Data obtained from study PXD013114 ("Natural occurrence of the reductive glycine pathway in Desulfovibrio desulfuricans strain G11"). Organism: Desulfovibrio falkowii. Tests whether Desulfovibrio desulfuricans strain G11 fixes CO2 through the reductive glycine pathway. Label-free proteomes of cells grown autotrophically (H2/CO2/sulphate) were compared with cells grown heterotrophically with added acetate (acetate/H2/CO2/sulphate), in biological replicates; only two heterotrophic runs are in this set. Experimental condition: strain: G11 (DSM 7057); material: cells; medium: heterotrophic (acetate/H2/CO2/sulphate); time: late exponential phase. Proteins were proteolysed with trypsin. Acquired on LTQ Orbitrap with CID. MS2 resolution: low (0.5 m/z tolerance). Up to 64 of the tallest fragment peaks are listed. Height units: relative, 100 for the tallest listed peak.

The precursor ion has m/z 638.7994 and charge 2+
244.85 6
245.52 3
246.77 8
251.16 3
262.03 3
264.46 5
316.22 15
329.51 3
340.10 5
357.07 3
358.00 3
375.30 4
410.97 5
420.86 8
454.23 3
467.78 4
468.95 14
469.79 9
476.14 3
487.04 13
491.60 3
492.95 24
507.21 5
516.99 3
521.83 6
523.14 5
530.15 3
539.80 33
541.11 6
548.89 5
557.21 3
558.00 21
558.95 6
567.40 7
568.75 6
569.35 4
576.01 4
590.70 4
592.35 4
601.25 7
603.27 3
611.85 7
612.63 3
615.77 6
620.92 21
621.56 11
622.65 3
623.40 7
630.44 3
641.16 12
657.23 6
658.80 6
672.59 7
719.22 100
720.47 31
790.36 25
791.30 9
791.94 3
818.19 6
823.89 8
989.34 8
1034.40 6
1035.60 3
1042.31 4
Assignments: b3-H2O = 340.10, b3 = 358.00, b4-H2O = 468.95, b4 = 487.04, a5 = 530.15, b5 = 558.00, b5 M+1 = 558.95, y7 = 719.22, y8 = 790.36, y8 M+1 = 791.30, y10 = 1034.40
Best hit: ELDEAPSTEGTK (probable, 90%)
Mods: none | Formula: C52H85N13O24 | Precursor mass error: +0.9 ppm | Matched intensity: 36% | Protein's organism: Desulfovibrio falkowii | Measured neutral mass: 1275.584 Da | Residues the ladder does not order: E1-L2, P6-K12